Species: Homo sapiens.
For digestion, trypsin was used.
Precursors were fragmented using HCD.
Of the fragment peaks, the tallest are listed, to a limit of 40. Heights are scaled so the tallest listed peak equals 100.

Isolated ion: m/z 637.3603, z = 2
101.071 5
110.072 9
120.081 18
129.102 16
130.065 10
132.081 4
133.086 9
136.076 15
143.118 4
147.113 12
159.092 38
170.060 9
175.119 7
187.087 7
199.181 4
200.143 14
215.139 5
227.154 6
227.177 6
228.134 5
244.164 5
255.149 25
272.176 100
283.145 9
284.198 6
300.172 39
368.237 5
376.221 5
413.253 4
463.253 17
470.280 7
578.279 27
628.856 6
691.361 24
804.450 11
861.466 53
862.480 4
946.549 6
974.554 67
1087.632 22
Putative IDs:
  WLLGLLN[Deamidated]SQTK (very high, 99%)
Theoretical neutral mass: 1272.7078 Da; Precursor error: -1.4 ppm; Backbone bonds with an ion: 9 of 10; Observed mass: 1272.706 Da; Stretches of unproven order: Q9-T10
Marked peaks: [(272.176, "a2"), (974.554, "y9"), (861.466, "y8"), (300.172, "b2"), (159.092, "Imm-W"), (578.279, "y5"), (691.361, "y6"), (1087.632, "y10"), (463.253, "y4"), (129.102, "y1-H2O"), (147.113, "y1"), (804.450, "y7"), (470.280, "b4"), (284.198, "LLG internal"), (628.856, "precursor-NH3^2"), (227.177, "LL internal"), (101.071, "Imm-Q"), (376.221, "y3"), (413.253, "b3"), (199.181, "LL-CO internal")]